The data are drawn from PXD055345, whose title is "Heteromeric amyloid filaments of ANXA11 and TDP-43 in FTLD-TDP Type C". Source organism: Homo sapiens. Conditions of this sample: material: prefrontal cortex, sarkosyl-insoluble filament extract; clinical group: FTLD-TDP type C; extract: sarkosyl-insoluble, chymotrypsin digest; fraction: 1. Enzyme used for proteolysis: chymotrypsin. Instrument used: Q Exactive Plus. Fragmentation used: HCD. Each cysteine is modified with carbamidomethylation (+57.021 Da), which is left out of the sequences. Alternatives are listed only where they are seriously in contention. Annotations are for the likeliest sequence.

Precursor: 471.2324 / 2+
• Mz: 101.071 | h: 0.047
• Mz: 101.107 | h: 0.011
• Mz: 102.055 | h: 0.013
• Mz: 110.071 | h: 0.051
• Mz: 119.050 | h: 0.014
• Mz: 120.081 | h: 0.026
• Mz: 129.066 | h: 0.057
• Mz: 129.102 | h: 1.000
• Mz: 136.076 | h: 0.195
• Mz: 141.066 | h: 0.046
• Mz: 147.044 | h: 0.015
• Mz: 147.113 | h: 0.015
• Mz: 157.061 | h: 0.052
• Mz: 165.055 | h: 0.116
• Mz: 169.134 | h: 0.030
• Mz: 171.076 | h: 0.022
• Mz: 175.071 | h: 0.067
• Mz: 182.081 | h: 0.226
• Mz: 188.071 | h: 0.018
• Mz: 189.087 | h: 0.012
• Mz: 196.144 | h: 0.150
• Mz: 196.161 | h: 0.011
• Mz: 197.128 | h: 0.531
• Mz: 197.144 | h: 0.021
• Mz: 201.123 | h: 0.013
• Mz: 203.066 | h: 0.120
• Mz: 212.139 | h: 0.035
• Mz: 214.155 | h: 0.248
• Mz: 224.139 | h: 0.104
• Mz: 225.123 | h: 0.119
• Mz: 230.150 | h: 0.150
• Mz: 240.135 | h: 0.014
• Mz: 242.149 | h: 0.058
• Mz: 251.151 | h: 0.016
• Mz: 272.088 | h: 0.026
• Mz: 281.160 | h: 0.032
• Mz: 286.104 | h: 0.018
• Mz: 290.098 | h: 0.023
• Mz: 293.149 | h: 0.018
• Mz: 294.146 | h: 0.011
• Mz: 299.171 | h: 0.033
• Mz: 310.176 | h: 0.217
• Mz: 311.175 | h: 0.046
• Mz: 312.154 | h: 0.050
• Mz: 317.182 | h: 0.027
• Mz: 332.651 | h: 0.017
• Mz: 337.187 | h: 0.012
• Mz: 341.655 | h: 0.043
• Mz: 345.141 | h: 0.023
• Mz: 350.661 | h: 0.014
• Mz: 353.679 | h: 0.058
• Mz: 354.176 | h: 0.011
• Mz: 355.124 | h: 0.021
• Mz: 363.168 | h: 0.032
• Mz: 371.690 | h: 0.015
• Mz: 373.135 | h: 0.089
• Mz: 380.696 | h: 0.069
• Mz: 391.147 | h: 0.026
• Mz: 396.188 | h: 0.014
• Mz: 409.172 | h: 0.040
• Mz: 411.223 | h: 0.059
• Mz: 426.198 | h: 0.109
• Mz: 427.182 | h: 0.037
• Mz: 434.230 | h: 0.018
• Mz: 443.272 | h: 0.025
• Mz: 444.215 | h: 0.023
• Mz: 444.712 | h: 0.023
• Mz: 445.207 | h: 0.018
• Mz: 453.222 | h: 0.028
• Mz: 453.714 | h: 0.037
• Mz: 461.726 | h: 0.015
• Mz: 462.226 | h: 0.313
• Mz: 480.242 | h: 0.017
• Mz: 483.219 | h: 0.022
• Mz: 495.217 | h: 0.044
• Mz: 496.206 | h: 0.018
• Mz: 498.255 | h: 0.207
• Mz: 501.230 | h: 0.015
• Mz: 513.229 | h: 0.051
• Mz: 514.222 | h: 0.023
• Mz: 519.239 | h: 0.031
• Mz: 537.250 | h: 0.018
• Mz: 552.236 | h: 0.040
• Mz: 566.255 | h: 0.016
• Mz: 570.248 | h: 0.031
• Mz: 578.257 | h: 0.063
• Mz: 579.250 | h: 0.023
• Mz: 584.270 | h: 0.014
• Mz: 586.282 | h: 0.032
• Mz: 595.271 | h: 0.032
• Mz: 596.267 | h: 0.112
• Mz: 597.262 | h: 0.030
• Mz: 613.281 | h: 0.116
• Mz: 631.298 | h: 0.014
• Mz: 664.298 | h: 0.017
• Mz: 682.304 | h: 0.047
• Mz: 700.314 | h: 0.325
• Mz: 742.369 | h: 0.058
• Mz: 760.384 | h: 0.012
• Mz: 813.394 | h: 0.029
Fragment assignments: a1 at 101.071, imm. K at 101.107, imm. Y at 136.076, ST-18 internal at 171.076, SD-28 internal at 175.071, y1 at 182.081, ST internal at 189.087, LS internal at 201.123, SD internal at 203.066, TK-18 internal at 212.139, a2 at 214.155, b2-18 at 224.139, b2-17 at 225.123, TK internal at 230.150, b2 at 242.149, SDS-18 internal at 272.088, SDS internal at 290.098, y2-17 at 293.149, STK-18 internal at 299.171, y2 at 310.176, b3-18 at 311.175, b3-17 at 312.154, STK internal at 317.182, y6-18^2+ at 341.655, y6^2+ at 350.661, b7-18^2+ at 371.690, b7^2+ at 380.696, SDST internal at 391.147, y3 at 411.223, b4-18 at 426.198, b4-17 at 427.182, p-18^2+ at 462.226, y4-18 at 480.242, y4 at 498.255, b5-18 at 513.229, y5-18 at 595.271, y5 at 613.281, y6-18 at 682.304, y6 at 700.314, b7-18 at 742.369, b7 at 760.384, y7 at 813.394
Candidate: QLSDSTKY
Certainty: confident, 99%
Modified residues: none | Calculated monoisotopic mass: 940.4502 Da | Precursor mass error: +0.1 ppm | Bonds covered: 7 of 7 | Species: Homo sapiens | Stretches of unproven order: none